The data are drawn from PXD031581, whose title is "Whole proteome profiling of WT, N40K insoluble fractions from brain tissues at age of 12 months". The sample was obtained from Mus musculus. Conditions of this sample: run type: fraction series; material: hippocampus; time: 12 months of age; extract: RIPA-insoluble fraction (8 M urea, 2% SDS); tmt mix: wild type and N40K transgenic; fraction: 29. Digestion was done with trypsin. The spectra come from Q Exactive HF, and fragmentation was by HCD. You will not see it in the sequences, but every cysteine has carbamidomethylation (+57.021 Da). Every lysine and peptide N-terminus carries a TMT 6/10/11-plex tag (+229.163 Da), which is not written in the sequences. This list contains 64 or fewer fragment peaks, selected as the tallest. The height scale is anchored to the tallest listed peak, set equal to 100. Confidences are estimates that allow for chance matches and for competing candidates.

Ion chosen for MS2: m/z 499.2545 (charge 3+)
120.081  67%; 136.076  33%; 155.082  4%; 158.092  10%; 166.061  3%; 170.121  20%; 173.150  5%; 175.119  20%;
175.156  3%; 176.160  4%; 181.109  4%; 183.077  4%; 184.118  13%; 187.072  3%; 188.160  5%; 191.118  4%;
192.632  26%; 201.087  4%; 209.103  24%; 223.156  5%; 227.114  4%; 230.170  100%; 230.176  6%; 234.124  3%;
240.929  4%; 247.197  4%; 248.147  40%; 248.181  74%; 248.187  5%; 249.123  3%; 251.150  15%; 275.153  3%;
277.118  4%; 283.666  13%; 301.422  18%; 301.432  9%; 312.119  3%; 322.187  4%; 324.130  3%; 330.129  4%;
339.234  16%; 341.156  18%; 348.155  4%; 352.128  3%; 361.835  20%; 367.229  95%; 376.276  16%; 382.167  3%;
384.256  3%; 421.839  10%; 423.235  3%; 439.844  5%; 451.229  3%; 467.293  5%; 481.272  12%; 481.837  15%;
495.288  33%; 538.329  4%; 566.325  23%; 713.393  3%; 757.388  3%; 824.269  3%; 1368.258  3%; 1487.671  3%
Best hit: HQAFEAELHAN
Probability: 90%
Other candidates: n/a
Share of listed intensity explained: 52%; Backbone bonds with an ion: 5 of 10; Measured neutral mass: 1494.742 Da; Order not shown by the fragments: E5-L8, H9-N11
Peak assignments: 120.081 -> immonium F | 184.118 -> b1++ | 187.072 -> y2-NH3 | 230.170 -> cleaved tag | 248.147 -> b2++ | 275.153 -> b3-NH3++ | 283.666 -> b3++ | 312.119 -> int. EAE-H2O | 322.187 -> int. LHA | 324.130 -> y3-NH3 | 330.129 -> int. EAE | 339.234 -> a1 | 341.156 -> y3 | 348.155 -> int. AFE | 367.229 -> b1 | 451.229 -> int. AELH | 467.293 -> a2 | 495.288 -> b2 | 538.329 -> a3 | 566.325 -> b3 | 713.393 -> b4